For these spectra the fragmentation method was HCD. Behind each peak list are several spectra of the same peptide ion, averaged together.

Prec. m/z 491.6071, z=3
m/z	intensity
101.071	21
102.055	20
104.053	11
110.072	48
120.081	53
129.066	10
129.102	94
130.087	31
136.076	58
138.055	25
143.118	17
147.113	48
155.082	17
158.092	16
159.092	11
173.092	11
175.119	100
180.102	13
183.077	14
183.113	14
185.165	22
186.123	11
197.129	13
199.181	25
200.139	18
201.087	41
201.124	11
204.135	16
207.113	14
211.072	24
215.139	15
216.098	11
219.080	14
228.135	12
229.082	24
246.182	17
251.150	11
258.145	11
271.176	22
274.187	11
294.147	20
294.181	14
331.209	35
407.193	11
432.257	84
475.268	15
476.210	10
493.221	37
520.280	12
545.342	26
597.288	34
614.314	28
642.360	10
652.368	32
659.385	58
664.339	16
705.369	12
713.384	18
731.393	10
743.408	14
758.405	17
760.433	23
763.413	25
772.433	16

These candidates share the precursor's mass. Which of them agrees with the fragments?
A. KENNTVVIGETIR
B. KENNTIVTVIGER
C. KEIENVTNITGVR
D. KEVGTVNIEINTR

Choice C, KEIENVTNITGVR. Tally of matched b and y ions: 3 for A, 3 for B, 10 for C and 2 for D.

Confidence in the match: 0.99
Identified fragments: {"imm E": 102.06, "y1-NH3": 158.09, "y1": 175.12, "b2": 258.15, "y2": 274.19, "y3": 331.21, "y4": 432.26, "y5": 545.34, "b5-NH3": 597.29, "b5": 614.31, "y6-NH3": 642.36, "y6": 659.39, "b6": 713.38, "y7-NH3": 743.41, "y7": 760.43}